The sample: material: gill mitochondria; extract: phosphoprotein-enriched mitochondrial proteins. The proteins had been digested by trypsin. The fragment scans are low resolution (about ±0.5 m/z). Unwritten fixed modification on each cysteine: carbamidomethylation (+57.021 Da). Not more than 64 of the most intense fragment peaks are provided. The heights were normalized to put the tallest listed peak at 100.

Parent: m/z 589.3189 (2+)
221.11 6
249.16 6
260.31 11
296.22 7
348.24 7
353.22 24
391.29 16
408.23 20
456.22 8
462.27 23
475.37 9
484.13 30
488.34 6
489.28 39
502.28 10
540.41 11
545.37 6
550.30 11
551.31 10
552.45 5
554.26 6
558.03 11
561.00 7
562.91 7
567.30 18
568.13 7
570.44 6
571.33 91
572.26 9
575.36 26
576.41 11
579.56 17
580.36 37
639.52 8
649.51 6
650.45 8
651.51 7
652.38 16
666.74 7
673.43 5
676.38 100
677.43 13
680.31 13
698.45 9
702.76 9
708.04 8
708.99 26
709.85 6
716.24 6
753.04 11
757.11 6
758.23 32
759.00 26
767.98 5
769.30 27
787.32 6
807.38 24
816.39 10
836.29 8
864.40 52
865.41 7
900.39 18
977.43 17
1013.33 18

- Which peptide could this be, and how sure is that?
  EALGMTLAMLK
P(correct): 0.99

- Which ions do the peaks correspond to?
  260.31 y2+
296.22 b3-H2O+
353.22 b4-H2O+
391.29 y3+
462.27 y4+
484.13 b5-H2O+
489.28 y9++
502.28 b5+
575.36 y5+
576.41 y5+ 13C
580.36 parent-H2O++
676.38 y6+
677.43 y6+ 13C
716.24 b7+
769.30 b8-H2O+
787.32 b8+
807.38 y7+
864.40 y8+
865.41 y8+ 13C
900.39 b9-H2O+
977.43 y9+

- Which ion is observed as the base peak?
  You are looking at y6+ at m/z 676.38, which corresponds to the last 6 residues (TLAMLK), charge 1+.